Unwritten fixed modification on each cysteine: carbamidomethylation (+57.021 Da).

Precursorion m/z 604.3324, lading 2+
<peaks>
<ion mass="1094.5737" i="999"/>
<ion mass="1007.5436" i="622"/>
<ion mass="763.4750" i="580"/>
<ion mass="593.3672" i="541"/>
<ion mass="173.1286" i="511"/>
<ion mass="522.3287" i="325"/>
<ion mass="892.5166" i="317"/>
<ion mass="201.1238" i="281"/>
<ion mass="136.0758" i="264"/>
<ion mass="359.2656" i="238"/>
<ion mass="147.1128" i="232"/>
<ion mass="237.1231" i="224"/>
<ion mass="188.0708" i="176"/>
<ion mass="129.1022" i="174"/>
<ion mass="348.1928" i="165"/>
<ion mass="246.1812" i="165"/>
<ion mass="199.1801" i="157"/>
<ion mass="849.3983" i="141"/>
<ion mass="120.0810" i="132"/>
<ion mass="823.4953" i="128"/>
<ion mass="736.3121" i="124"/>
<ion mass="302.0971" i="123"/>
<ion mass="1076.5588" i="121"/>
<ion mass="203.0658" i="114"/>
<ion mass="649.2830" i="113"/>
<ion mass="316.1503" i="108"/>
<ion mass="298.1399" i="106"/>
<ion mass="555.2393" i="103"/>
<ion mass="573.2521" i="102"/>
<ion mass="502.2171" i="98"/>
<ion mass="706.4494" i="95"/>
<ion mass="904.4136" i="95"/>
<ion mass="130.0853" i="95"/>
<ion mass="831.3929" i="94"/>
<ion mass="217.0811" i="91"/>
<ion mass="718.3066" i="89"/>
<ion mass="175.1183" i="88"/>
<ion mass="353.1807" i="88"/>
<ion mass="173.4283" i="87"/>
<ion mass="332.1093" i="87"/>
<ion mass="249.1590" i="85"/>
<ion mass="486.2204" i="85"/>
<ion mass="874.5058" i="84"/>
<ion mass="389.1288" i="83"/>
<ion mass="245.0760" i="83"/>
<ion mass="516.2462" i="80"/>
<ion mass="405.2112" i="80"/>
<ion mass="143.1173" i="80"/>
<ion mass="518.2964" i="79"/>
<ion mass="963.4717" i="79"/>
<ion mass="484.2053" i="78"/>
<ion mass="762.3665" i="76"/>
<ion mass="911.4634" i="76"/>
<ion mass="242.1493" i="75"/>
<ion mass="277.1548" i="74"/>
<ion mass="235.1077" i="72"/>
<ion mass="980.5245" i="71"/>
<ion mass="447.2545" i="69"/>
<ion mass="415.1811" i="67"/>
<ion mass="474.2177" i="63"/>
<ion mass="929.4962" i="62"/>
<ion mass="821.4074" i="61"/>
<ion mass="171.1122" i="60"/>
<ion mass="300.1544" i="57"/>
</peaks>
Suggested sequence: ISDEGIAYLVK
Chance of being right: 99%
Modified residues: none; Formula: C55H90N12O18; Calculated mass: 1206.6496 Da; Share of listed intensity explained: 77%; Bonds covered: 10 of 10; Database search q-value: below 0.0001; From protein: Replication factor C subunit 4 (RFC4, P35249); Residues: 222-232; Organism: Homo sapiens; Precursor neutral mass: 1206.650 Da
Ions assigned:
- y1-H2O, 129.1022
- y1-NH3, 130.0853
- immonium Y, 136.0758
- internal GI-CO, 143.1173
- y1, 147.1128
- internal GI, 171.1122
- a2, 173.1286
- b2, 201.1238
- internal SD, 203.0658
- internal DE-CO, 217.0811
- internal AY, 235.1077
- internal GIA, 242.1493
- internal DE, 245.0760
- y2, 246.1812
- internal YL-CO, 249.1590
- internal YL, 277.1548
- b3-H2O, 298.1399
- internal EGI, 300.1544
- internal DEG, 302.0971
- b3, 316.1503
- internal SDE, 332.1093
- internal IAY, 348.1928
- y3, 359.2656
- internal SDEG, 389.1288
- internal GIAY, 405.2112
- internal DEGI, 415.1811
- a5, 474.2177
- b5-H2O, 484.2053
- b5, 502.2171
- y4, 522.3287
- y5, 593.3672
- y6, 706.4494
- y7, 763.4750
- a8, 821.4074
- b8-H2O, 831.3929
- b8, 849.3983
- y8-H2O, 874.5058
- y8, 892.5166
- y9, 1007.5436
- y10-H2O, 1076.5588
- y10, 1094.5737

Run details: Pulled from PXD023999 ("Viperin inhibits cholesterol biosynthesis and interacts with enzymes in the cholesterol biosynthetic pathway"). Source organism: Homo sapiens. Experimental condition: strain: HEK293T; material: cells; genotype: 3x-FLAG-viperin overexpression; treatment: anti-FLAG pull-down; extract: anti-FLAG immunoprecipitation. Enzyme: trypsin. The measurements used Orbitrap Fusion as the mass spectrometer and HCD for fragmentation.